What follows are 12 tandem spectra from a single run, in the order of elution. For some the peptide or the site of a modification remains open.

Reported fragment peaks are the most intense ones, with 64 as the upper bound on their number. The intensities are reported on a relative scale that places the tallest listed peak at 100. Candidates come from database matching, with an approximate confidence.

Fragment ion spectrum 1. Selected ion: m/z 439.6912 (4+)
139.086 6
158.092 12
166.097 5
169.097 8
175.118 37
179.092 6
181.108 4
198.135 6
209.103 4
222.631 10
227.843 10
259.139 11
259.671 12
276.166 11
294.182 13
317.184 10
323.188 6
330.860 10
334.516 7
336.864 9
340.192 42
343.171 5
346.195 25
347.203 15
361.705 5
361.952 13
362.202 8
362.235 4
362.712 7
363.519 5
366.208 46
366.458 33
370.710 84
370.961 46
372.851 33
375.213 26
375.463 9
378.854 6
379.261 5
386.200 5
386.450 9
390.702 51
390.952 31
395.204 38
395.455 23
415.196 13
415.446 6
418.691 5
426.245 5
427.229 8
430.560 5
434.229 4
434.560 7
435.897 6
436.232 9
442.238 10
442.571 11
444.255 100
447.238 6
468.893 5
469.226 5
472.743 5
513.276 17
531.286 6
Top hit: [TMTpro]-GRS[Phospho]HS[Phospho]RS[Phospho]PATR, 98%
Precursor error: +0.9 ppm
Explained peaks: y1 at 175.12, y2 at 276.17, y3 at 347.20, y4 at 444.26, y4 2+ at 222.63, b1 at 362.24, b2 2+ at 259.67, b3 2+ at 343.17, y1-NH3 at 158.09, y2-NH3 at 259.14, y4-H2O at 426.25, y4-NH3 at 427.23, y5-H3PO4 at 513.28, y7-H3PO4 2+ at 418.69, b3-H3PO4 2+ at 294.18, b4-H3PO4 2+ at 362.71, p-H3PO4 4+ at 415.20, p-H3PO4 4+ 13C at 415.45

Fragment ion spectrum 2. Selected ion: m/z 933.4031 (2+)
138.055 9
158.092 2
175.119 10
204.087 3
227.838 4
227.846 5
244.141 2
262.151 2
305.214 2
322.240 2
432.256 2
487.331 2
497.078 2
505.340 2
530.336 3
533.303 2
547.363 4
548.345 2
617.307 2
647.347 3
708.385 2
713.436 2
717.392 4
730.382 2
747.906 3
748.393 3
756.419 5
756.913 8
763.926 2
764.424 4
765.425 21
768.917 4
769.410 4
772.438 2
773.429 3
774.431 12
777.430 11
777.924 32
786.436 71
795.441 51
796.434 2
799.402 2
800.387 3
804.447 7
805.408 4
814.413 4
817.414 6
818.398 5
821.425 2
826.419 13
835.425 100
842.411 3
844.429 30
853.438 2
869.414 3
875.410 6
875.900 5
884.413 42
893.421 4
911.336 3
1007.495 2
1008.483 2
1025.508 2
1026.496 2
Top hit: [TMTpro]-S[Phospho]RS[Phospho]RS[Phospho]TNTAVSR, 70%; alternatively [TMTpro]-S[Phospho]RS[Phospho]RST[Phospho]NTAVSR, 15%
Positional isomers that this scan does not fully resolve.
Explained peaks, assuming the first: y1 at 175.12, y2 at 262.15, y4 at 432.26, y5 at 533.30, y6 at 647.35, y7 at 748.39, y1-NH3 at 158.09, y2-H2O at 244.14, y7-H2O at 730.38, y8-H3PO4 at 817.41, b2-H3PO4 at 530.34, b4-H3PO4 at 853.44, p-H3PO4 2+ at 884.41, tag ion at 305.21

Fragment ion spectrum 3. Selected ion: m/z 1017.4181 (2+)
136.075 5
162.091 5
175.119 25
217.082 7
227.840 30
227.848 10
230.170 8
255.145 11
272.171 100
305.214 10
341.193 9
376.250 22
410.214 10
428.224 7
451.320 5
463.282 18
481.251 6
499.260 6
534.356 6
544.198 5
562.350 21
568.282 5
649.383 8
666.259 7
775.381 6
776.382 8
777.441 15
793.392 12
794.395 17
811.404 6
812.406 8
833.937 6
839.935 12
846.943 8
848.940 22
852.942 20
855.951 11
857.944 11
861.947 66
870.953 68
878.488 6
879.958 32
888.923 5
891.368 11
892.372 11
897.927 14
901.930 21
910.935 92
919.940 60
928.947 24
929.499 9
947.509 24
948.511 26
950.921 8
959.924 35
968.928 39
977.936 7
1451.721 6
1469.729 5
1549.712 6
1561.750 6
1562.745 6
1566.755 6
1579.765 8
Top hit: [TMTpro]-ASVSQTS[Phospho]PQS[Phospho]ASS[Phospho]PR, 95%
Precursor error: -0.7 ppm
Explained peaks: y1 at 175.12, y2 at 272.17, b1 at 376.25, b2 at 463.28, b3 at 562.35, b4 at 649.38, b5 at 777.44, b6 at 878.49, y2-NH3 at 255.15, y3-H3PO4 at 341.19, y4-H3PO4 at 428.22, y5-H3PO4 at 499.26, y6-H3PO4 at 666.26, y8-H3PO4 at 891.37, b7-H3PO4 at 947.51, a3 at 534.36, tag ion at 305.21, y8-H3PO4 13C at 892.37, b7-H3PO4 13C at 948.51

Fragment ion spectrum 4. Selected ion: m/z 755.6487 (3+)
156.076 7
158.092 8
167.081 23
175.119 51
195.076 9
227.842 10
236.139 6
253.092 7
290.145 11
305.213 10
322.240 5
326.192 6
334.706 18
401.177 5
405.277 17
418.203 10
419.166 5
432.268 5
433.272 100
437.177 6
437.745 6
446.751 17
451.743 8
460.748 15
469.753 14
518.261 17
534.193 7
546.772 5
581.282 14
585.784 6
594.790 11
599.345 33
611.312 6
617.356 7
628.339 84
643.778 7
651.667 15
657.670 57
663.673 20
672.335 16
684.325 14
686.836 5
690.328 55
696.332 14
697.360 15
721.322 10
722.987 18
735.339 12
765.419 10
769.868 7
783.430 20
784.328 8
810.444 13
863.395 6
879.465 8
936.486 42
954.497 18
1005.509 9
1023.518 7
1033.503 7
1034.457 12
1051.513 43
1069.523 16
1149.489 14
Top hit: [TMTpro]-QPSPS[Phospho]HDGS[Phospho]LS[Phospho]PLQDR, 60%; alternatively [TMTpro]-QPS[Phospho]PSHDGS[Phospho]LS[Phospho]PLQDR, 35%
Positional isomers that this scan does not fully resolve.
Explained peaks, assuming the first: y1 at 175.12, y2 at 290.15, y3 at 418.20, y5 at 628.34, b1 at 433.27, b3 at 617.36, y1-NH3 at 158.09, y3-NH3 at 401.18, y5-NH3 at 611.31, y6-H3PO4 at 697.36, y7-H3PO4 at 810.44, y9-H3PO4 at 1034.46, y10-H3PO4 at 1149.49, y11-H3PO4 2+ at 643.78, b3-H2O at 599.35, b5-H3PO4 at 783.43, b5-H2O at 863.40, b6-H3PO4 2+ at 460.75, b7-H3PO4 2+ at 518.26, b8-H3PO4 2+ at 546.77, a1 at 405.28, p-H3PO4 3+ at 722.99, HD internal at 253.09, tag ion at 305.21

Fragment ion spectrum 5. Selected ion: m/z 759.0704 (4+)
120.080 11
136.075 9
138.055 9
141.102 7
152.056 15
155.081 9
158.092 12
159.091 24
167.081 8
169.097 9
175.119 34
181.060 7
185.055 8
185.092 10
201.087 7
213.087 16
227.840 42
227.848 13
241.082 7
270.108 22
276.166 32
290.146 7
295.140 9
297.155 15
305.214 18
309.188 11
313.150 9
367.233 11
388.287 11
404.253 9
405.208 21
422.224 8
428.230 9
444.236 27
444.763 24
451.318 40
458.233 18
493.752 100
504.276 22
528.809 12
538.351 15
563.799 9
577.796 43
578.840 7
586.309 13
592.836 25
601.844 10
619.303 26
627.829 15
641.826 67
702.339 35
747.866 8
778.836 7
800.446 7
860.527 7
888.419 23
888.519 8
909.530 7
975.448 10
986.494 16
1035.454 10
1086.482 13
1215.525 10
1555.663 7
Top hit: [TMTpro]-RSS[Phospho]TVAPAQPDGAES[Phospho]EWT[Phospho]DVETR, 55%; alternatively [TMTpro]-RS[Phospho]STVAPAQPDGAES[Phospho]EWT[Phospho]DVETR, 40%
Positional isomers that this scan does not fully resolve.
Explained peaks, assuming the first: y1 at 175.12, y2 at 276.17, y3 at 405.21, y4 at 504.28, y5 at 619.30, b5 2+ at 458.23, b6 at 986.49, b6 2+ at 493.75, b8 2+ at 577.80, b9 2+ at 641.83, b11 2+ at 747.87, y1-NH3 at 158.09, y6-H3PO4 at 702.34, y7-H3PO4 at 888.42, b3-H3PO4 2+ at 309.19, b6-H3PO4 at 888.52, b6-H3PO4 2+ at 444.76, b8-H3PO4 2+ at 528.81, b9-H3PO4 2+ at 592.84, b16-H3PO4 2+ at 975.45, AP-CO internal at 141.10, AP internal at 169.10, PD-CO internal at 185.09, AE internal at 201.09, PD internal at 213.09, PDG internal at 270.11, PAQ internal at 297.16, Imm-W at 159.09, tag ion at 305.21

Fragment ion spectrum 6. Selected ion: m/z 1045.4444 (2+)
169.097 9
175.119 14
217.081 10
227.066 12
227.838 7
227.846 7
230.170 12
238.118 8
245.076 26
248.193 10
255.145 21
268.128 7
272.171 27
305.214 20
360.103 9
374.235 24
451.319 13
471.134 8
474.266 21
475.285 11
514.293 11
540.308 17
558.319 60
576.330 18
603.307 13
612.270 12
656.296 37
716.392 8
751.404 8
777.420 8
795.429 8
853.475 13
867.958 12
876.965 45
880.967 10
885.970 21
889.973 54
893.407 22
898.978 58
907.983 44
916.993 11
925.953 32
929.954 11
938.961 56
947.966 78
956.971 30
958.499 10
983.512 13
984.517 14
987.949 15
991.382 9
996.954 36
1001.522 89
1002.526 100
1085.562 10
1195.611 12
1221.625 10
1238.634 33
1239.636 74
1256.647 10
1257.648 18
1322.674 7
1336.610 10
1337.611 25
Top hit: [TMTpro]-S[Phospho]TT[Phospho]PGT[Phospho]PSTIETTPR, 80%; alternatively [TMTpro]-ST[Phospho]T[Phospho]PGT[Phospho]PSTIETTPR, 15%
Positional isomers that this scan does not fully resolve.
Explained peaks, assuming the first: y1 at 175.12, y2 at 272.17, y4 at 474.27, y5 at 603.31, y6 at 716.39, y9 at 1001.52, y12 at 1336.61, y2-NH3 at 255.15, y9-H2O at 983.51, y12-H3PO4 at 1238.63, b2-H3PO4 at 475.29, b3-H3PO4 at 656.30, b6-H3PO4 at 991.38, tag ion at 305.21, y9-H2O 13C at 984.52, y9 13C at 1002.53

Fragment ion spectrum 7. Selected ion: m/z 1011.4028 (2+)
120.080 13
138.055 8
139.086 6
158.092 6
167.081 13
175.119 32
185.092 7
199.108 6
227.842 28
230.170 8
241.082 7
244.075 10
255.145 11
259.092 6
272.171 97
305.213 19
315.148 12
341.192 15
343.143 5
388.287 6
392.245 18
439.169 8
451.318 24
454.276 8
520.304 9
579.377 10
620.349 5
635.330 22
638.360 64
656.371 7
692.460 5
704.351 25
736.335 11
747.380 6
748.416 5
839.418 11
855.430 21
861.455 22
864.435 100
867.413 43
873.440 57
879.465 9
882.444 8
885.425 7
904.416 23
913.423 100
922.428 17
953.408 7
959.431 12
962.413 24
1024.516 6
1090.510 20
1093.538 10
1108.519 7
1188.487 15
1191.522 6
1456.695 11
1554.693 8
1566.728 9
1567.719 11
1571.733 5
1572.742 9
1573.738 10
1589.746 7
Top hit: [TMTpro]-SQDS[Phospho]YPGS[Phospho]PSLS[Phospho]PR, 98%
Precursor error: +0.2 ppm
Explained peaks: y1 at 175.12, y2 at 272.17, y3 at 439.17, y6 at 736.34, b1 at 392.25, b2 at 520.30, b3 at 635.33, y1-NH3 at 158.09, y2-NH3 at 255.15, y3-H3PO4 at 341.19, y4-H3PO4 at 454.28, y6-H3PO4 at 638.36, y9-H3PO4 at 959.43, b4-H3PO4 at 704.35, b5-H3PO4 at 867.41, b8-H3PO4 at 1188.49, p-H3PO4 2+ at 962.41, tag ion at 305.21

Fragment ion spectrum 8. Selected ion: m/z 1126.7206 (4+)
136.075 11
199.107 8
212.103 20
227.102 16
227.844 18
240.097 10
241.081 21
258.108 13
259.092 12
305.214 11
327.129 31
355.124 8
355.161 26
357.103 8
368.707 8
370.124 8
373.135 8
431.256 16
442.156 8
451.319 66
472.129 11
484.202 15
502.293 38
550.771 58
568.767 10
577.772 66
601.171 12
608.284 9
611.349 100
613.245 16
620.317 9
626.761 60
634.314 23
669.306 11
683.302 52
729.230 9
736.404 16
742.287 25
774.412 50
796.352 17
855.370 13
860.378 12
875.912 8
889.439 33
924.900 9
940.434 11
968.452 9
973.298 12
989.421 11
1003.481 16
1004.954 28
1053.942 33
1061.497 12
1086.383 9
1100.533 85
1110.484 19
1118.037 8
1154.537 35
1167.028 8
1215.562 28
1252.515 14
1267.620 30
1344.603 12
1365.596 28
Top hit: [TMTpro]-GS[Phospho]APHSESDLPEQEEEILGS[Phospho]DDDEQEDPNDYC[Carbamidomethyl]K[TMTpro] isolated at M+1, 98%
Explained peaks: y1 at 451.32, y2 at 611.35, y3 at 774.41, y4 at 889.44, y5 at 1003.48, y6 at 1100.53, y6 2+ at 550.77, y7 at 1215.56, y7 2+ at 608.28, y8 at 1344.60, b9 at 1252.52, b9 2+ at 626.76, b10 at 1365.60, b10 2+ at 683.30, b12 2+ at 796.35, b13 2+ at 860.38, b14 2+ at 924.90, b15 2+ at 989.42, b16 2+ at 1053.94, b17 2+ at 1110.48, b18 2+ at 1167.03, b2-H3PO4 at 431.26, b3-H3PO4 at 502.29, b5-H3PO4 at 736.40, b5-H3PO4 2+ at 368.71, b9-H3PO4 at 1154.54, b9-H3PO4 2+ at 577.77, b10-H3PO4 at 1267.62, b10-H3PO4 2+ at 634.31, b14-H3PO4 2+ at 875.91, b15-H3PO4 2+ at 940.43, b16-H3PO4 2+ at 1004.95, b17-H3PO4 2+ at 1061.50, b18-H3PO4 2+ at 1118.04, PE-CO internal at 199.11, PN internal at 212.10, PE internal at 227.10, EQ-H2O internal at 240.10, EE-H2O internal at 241.08, EQ internal at 258.11, EE internal at 259.09, DPN internal at 327.13, DEQ-H2O internal at 355.12, PEQ internal at 355.16, DEQ internal at 373.14, DPND internal at 442.16, PEQE internal at 484.20, PEQEE internal at 613.25, PEQEEE internal at 742.29, Imm-Y at 136.08, tag ion at 305.21

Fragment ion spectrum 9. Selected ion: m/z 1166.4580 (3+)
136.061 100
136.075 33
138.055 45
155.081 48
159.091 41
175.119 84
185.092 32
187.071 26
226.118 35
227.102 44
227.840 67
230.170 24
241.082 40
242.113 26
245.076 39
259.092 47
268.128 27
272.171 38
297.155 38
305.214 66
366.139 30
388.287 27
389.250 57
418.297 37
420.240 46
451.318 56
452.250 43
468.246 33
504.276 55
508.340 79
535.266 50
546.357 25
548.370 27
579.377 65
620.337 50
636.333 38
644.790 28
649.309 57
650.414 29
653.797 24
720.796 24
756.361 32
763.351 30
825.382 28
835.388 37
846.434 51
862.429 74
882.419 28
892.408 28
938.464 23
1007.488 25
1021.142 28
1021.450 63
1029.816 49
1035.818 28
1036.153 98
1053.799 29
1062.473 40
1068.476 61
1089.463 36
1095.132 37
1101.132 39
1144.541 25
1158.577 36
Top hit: [TMTpro]-DDNWGETT[Phospho]TVVTGTS[Phospho]EHS[Phospho]IS[Phospho]HDDLTR, 15%; alternatively [TMTpro]-DDNWGET[Phospho]TTVVTGTS[Phospho]EHS[Phospho]IS[Phospho]HDDLTR, 15%; alternatively [TMTpro]-DDNWGETTT[Phospho]VVTGTS[Phospho]EHS[Phospho]IS[Phospho]HDDLTR, 5%; alternatively [TMTpro]-DDNWGETT[Phospho]TVVT[Phospho]GTSEHS[Phospho]IS[Phospho]HDDLTR, 5%
Positional isomers that this scan does not fully resolve.
Explained peaks, assuming the first: y1 at 175.12, y3 at 389.25, y4 at 504.28, y6 at 756.36, b1 at 420.24, b2 at 535.27, b3 at 649.31, b4 at 835.39, b5 at 892.41, b6 at 1021.45, y7-H3PO4 at 825.38, y8-H3PO4 at 938.46, Imm-W at 159.09, tag ion at 305.21

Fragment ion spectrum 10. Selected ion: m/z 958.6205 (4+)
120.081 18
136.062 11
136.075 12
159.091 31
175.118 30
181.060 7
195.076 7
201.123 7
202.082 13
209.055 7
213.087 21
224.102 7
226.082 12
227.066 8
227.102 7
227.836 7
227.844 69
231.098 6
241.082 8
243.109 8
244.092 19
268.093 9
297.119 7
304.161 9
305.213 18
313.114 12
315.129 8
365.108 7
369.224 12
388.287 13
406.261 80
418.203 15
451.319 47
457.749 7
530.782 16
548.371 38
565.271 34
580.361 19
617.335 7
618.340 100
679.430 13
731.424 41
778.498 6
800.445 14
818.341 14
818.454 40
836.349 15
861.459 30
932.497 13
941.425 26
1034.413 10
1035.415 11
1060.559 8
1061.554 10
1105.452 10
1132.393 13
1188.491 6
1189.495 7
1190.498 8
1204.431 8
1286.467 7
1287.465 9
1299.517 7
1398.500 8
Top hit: [TMTpro]-TPDLSNQNSSDQANEEWET[Phospho]AS[Phospho]ESS[Phospho]DFNER, 40%; alternatively [TMTpro]-TPDLSNQNSSDQANEEWET[Phospho]AS[Phospho]ES[Phospho]SDFNER, 35%
Positional isomers that this scan does not fully resolve.
Explained peaks, assuming the first: y1 at 175.12, y2 at 304.16, y3 at 418.20, y4 at 565.27, b1 at 406.26, b3 at 618.34, b4 at 731.42, b5 at 818.45, b6 at 932.50, b7 at 1060.56, y7-H3PO4 at 836.35, y9-H3PO4 at 1132.39, b5-H2O at 800.45, LS internal at 201.12, SN internal at 202.08, PD internal at 213.09, NQ internal at 243.11, DQ internal at 244.09, DQA internal at 315.13, Imm-F at 120.08, Imm-W at 159.09, tag ion at 305.21, b7 13C at 1061.55

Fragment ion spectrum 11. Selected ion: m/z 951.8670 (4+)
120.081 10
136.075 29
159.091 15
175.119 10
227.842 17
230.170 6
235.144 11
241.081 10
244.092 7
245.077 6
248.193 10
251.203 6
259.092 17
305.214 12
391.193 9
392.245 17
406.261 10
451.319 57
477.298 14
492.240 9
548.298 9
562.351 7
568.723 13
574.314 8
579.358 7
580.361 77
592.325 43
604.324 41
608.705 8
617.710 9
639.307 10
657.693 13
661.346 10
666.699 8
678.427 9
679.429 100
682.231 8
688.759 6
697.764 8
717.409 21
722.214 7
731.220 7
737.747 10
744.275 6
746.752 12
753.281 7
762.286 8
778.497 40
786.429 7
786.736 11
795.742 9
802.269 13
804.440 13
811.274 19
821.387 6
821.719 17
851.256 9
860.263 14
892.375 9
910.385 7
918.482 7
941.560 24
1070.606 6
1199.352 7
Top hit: [TMTpro]-SPDLSNQNSDQANEEWET[Phospho]AS[Phospho]ES[Phospho]SDFTSER, 15%; alternatively [TMTpro]-SPDLSNQNSDQANEEWET[Phospho]AS[Phospho]ESS[Phospho]DFTSER, 15%; alternatively [TMTpro]-SPDLSNQNS[Phospho]DQANEEWET[Phospho]ASES[Phospho]SDFTSER, 15%; alternatively [TMTpro]-SPDLSNQNS[Phospho]DQANEEWETAS[Phospho]ES[Phospho]SDFTSER, 10%
Positional isomers that this scan does not fully resolve.
Explained peaks, assuming the first: y1 at 175.12, y3 at 391.19, y4 at 492.24, y5 at 639.31, b1 at 392.25, b3 at 604.32, b4 at 717.41, b5 at 804.44, b6 at 918.48, y8-H3PO4 at 910.39, b5-H2O at 786.43, Imm-F at 120.08, Imm-W at 159.09, tag ion at 305.21

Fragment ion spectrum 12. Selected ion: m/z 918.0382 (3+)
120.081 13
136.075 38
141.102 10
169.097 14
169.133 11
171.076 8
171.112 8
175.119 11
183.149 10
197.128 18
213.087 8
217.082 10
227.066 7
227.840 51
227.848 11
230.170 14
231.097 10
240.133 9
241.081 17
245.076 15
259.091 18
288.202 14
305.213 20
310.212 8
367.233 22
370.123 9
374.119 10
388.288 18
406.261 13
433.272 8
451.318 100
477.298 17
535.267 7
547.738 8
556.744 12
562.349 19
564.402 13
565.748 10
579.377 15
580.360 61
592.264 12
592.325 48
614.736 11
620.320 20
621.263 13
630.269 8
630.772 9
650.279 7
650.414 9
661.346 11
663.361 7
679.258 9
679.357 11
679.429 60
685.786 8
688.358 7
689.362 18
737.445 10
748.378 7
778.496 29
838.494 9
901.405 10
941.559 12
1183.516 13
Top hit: [TMTpro]-TADSS[Phospho]S[Phospho]S[Phospho]EDEEEYVVEK[TMTpro], 90%
Precursor error: -2.2 ppm
Explained peaks: y1 at 451.32, y2 at 580.36, y3 at 679.43, y4 at 778.50, y5 at 941.56, b1 at 406.26, b2 at 477.30, b3 at 592.33, b4 at 679.36, y2-H2O at 562.35, b4-H2O at 661.35, b5-H3PO4 at 748.38, ED-CO internal at 217.08, ED-H2O internal at 227.07, EE-CO internal at 231.10, EE-H2O internal at 241.08, ED internal at 245.08, EE internal at 259.09, EDE internal at 374.12, Imm-Y at 136.08, tag ion at 305.21

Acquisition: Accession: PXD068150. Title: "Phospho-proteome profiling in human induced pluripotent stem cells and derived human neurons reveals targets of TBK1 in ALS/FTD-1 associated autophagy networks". The sample was prepared from Homo sapiens. The digest was prepared with trypsin. Fragmentation was carried out by HCD.